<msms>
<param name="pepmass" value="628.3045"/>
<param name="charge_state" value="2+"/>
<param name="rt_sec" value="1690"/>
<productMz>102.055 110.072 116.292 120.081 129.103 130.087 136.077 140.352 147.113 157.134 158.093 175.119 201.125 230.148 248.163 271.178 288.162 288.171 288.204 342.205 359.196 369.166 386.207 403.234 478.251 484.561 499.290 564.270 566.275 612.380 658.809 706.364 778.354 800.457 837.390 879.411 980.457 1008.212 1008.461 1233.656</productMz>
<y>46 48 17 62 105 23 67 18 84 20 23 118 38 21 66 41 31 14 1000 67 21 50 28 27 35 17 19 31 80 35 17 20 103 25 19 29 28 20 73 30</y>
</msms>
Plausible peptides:
  RDFFPDTETK (0.99)
Monoisotopic mass: 1254.5881 Da | Backbone bonds with an ion: 6 of 9 | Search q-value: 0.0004 | Neutral mass: 1254.594 Da
Assigned peaks: y1 at 147.113, y2 at 248.163, y4 at 478.251, y7 at 837.390, b4 at 566.275, b6 at 778.354, b7 at 879.411, b8 at 1008.461, y1-H2O at 129.103, y1-NH3 at 130.087, y2-H2O at 230.148, y3-H2O at 359.196, a8 at 980.457, immonium E at 102.055, immonium F at 120.081

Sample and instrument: The sample was prepared from Saccharomyces cerevisiae. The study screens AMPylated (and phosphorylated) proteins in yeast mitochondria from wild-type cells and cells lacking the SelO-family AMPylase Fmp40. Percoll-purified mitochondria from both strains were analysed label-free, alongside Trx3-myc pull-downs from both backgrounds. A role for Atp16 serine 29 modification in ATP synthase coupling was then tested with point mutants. Sample details: material: mitochondria; genotype: wild type; method: Orbitrap Exploris 480, DDA positive mode. Enzymatic digestion was performed using trypsin. The technique used to fragment the peptides was HCD.